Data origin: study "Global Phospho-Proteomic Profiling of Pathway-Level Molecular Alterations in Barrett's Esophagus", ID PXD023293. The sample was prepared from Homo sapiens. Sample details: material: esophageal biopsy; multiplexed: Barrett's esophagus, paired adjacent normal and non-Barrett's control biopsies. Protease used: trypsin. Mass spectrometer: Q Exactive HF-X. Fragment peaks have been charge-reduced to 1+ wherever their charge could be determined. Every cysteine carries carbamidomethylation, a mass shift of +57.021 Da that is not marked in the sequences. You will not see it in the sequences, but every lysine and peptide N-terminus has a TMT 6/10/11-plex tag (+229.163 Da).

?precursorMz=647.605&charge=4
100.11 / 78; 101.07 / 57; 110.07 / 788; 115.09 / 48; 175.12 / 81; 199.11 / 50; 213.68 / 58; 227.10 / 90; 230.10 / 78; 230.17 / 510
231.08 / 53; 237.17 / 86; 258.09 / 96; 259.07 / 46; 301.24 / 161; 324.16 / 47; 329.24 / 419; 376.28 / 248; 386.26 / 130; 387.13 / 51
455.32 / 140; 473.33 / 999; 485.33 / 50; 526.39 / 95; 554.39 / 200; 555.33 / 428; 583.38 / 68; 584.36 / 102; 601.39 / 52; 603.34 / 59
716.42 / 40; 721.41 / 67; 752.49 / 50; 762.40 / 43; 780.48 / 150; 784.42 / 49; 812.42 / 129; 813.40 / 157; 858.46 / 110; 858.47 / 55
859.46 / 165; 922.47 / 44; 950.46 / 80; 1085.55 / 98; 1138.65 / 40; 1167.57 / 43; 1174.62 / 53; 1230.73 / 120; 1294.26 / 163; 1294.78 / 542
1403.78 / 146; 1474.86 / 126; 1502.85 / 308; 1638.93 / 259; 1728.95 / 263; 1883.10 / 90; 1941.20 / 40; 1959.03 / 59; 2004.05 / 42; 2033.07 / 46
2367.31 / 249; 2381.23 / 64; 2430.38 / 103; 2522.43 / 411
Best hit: VPEPCHPKVPEPCQ[Deamidated]PK, probability 85%; other, probability 15%
Molecular formula: C107[13C]12H190N25[15N]3O31S2
Theoretical neutral mass: 2586.3907 Da
Share of listed intensity explained: 64%
Backbone bonds with an ion: 10 of 15
Ion assignments:
110.07  immonium H
199.11  internal PE-CO
227.10  internal PE
230.10  internal PC-CO
230.17  whole tag
237.17  y2^2+
258.09  internal PC
301.24  a1
324.16  internal PEP
329.24  b1
376.28  y1
387.13  internal EPC
455.32  y2-H2O
473.33  y2
554.39  internal PKV
555.33  b3
584.36  y3-H2O
762.40  y4
780.48  internal PKVPE
784.42  a5
812.42  b5
859.46  y5
1085.55  y7
1403.78  b8
1474.86  a9
1502.85  b9
1638.93  y10
1728.95  b11
2033.07  y13